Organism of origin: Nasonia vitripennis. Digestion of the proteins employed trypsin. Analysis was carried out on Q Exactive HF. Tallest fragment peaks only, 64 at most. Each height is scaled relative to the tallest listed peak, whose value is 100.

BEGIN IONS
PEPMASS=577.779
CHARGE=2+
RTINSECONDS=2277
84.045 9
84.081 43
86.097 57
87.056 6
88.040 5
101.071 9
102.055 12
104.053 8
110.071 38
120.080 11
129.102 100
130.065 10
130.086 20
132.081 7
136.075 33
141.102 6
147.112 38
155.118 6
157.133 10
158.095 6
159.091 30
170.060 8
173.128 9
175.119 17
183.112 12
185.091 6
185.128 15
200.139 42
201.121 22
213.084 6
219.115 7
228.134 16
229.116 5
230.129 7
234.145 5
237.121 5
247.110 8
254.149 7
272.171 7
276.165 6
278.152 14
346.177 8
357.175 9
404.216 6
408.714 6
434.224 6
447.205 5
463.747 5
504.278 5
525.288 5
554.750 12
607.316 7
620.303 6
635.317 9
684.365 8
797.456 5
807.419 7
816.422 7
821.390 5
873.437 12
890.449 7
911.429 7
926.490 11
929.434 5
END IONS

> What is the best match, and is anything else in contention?
LSATM[Oxidation]MVETR (probable)

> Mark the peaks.
imm(E-H2O)	84.045
imm(L/I)	86.097
imm(E)	102.055
imm(M)	104.053
y1-NH3+	158.095
a2+	173.128
y1+	175.119
b2-H2O+	183.112
b2+	201.121
b3-H2O+	254.149
y2+	276.165
y4+	504.278
y5+	635.317